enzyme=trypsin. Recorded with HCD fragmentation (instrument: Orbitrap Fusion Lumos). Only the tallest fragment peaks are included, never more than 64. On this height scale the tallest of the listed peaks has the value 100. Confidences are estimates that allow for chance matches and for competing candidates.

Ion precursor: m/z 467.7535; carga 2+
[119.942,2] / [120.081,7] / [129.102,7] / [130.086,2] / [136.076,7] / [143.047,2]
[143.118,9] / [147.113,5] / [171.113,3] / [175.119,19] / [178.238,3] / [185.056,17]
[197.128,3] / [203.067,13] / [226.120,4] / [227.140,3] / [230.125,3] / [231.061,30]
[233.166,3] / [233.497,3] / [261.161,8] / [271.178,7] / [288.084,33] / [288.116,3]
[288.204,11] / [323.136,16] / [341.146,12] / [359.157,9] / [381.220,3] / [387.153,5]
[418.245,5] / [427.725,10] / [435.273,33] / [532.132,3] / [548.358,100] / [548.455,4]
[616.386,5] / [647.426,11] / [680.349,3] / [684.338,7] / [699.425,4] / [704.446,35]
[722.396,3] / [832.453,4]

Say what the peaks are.
175.119 [y1]; 288.204 [y2]; 435.273 [y3]; 548.358 [y4]; 647.426 [y5]; 704.446 [y6]; 231.061 [b2]; 288.084 [b3]; 387.153 [b4]; 271.178 [y2-NH3]; 418.245 [y3-NH3]; 203.067 [a2]; 359.157 [a4]; 233.166 [LF-CO internal]; 261.161 [LF internal]; 120.081 [imm F]

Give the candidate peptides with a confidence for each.
DDGVLFLR
ID confidence: 99%
Competing matches: none found

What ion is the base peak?
m/z 548.358, ion y4, the last 4 residues (LFLR), charge 1+.

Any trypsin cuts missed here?
None.

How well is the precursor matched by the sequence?
The error is +0.5 ppm, given a calculated m/z of 467.7533.

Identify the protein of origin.
Innexin-16 (inx-16, O61787), residues 325 to 332.